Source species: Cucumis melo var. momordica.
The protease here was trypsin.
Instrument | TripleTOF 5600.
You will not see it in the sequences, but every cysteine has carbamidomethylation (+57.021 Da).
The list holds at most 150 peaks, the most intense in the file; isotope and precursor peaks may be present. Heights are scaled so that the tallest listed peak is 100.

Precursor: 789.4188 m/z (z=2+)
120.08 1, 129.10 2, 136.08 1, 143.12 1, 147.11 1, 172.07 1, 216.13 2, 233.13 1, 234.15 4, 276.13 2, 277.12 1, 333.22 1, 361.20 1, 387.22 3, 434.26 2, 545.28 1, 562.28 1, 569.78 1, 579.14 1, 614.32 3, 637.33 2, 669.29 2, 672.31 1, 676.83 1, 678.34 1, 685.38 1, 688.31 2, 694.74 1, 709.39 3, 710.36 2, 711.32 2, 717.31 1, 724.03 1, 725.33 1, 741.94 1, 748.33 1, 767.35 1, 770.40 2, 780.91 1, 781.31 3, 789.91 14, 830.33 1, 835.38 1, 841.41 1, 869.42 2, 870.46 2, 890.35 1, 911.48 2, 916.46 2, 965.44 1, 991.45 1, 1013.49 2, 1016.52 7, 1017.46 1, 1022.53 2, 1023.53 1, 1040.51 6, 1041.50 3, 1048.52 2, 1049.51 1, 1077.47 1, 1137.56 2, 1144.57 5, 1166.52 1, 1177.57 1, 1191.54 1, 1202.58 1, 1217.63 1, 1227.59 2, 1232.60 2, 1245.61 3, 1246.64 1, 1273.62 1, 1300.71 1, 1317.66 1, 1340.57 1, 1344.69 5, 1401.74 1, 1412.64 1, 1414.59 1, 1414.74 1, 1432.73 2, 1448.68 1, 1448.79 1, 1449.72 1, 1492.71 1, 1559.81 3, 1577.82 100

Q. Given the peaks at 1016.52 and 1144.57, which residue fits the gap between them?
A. Gap: 128.05 | Match: glutamine (Q) | Residue mass: 128.06

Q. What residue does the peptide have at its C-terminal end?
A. Lysine, i.e. K.

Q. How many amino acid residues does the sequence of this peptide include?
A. It contains 14 residues.

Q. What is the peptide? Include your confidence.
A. GNVERDVVFQTVSK, 0.99

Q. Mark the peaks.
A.
147.11,y1+
234.15,y2+
333.22,y3+
434.26,y4+
709.39,y6+
172.07,b2+
1016.52,b9+
1144.57,b10+
1245.61,b11+
1344.69,b12+
129.10,y1-H2O+
216.13,y2-H2O+
545.28,y5-NH3+
1227.59,b11-H2O+
614.32,b11-H2O++
1217.63,a11+
780.91,parent-NH3++
1577.82,parent+
120.08,imm. F

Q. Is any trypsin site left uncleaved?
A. Uncut after R5; total 1.